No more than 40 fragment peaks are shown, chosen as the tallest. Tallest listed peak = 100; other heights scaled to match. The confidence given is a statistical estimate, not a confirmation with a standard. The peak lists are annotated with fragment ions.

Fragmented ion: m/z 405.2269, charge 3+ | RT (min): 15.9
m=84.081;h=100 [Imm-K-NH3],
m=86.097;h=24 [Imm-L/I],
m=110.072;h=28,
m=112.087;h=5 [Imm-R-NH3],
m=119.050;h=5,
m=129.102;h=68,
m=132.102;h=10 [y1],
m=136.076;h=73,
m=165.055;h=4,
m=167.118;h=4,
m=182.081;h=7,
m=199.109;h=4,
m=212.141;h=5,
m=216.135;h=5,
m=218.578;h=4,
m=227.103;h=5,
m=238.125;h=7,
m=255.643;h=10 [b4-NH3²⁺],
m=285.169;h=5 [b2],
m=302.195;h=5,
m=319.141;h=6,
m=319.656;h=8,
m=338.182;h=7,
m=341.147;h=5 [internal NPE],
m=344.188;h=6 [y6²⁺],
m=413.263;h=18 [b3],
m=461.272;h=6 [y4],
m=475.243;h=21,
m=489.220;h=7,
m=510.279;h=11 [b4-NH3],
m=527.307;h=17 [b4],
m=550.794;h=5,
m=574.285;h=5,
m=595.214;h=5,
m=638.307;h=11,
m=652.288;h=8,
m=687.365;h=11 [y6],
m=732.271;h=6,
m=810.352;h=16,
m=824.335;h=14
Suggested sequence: RQKNPENSKL
Conf.: 99%
Formula: C50H88N18O17
Precursor mass error: +1.1 ppm
Share of listed intensity explained: 40%
From protein: Protein NPAT (NPAT, Q14207)
Location: 1177-1186
Species: Homo sapiens
Precursor neutral mass: 1212.659 Da

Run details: The sample under study is from Homo sapiens. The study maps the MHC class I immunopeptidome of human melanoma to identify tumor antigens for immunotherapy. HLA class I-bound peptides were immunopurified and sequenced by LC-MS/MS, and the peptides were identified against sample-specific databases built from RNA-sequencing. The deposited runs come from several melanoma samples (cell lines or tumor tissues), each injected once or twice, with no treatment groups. Conditions of this sample: extract: MHC class I immunoprecipitated peptides. The analysis was done without digesting the sample with a protease. Measurements were performed with orbitrap as the instrument.